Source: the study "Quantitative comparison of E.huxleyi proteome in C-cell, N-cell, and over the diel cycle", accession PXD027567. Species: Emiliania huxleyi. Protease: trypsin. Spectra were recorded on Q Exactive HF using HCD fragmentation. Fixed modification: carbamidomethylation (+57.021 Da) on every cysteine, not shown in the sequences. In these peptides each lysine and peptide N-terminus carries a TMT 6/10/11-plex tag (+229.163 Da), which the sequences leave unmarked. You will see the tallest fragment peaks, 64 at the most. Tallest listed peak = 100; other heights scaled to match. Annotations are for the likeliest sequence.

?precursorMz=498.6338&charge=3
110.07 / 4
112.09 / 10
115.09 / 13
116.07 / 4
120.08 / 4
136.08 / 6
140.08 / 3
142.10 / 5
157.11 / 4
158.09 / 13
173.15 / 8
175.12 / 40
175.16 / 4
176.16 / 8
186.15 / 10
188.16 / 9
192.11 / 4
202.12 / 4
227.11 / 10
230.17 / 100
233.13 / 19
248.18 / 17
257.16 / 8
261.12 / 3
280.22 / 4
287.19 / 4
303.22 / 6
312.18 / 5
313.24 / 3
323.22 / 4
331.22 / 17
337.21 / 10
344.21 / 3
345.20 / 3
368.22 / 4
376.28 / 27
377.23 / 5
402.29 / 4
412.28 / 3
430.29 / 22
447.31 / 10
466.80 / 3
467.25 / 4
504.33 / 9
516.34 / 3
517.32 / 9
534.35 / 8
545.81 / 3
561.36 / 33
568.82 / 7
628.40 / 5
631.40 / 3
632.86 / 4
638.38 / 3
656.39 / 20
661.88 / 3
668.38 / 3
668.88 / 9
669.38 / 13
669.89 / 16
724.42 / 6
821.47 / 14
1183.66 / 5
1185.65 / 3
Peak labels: y1 376.28, y2 447.31, y3 504.33, y4 561.36, y5 724.42, y6 821.47, b1 331.22, b2 430.29, b3 517.32, b4(2+) 337.21, b2-H2O 412.28, b4-NH3 656.39, b5-NH3(2+) 377.23, a1 303.22, a2 402.29, imm R-NH3 112.09, imm Y 136.08, cleaved tag 230.17
Candidates, best first:
1. TVSRPYGGAK 99%
Elemental formula: C61[13C]8H114N16[15N]2O18 | Theoretical neutral mass: 1492.8768 Da | Mass error: +1.9 ppm | Matched intensity: 49% | Backbone bonds with an ion: 9 of 9 | Protein: 60S ribosomal protein L34 (EHUX00137_LOCUS48663, A0A7S3X985) | Residues: 84-93 | Observed mass: 1492.880 Da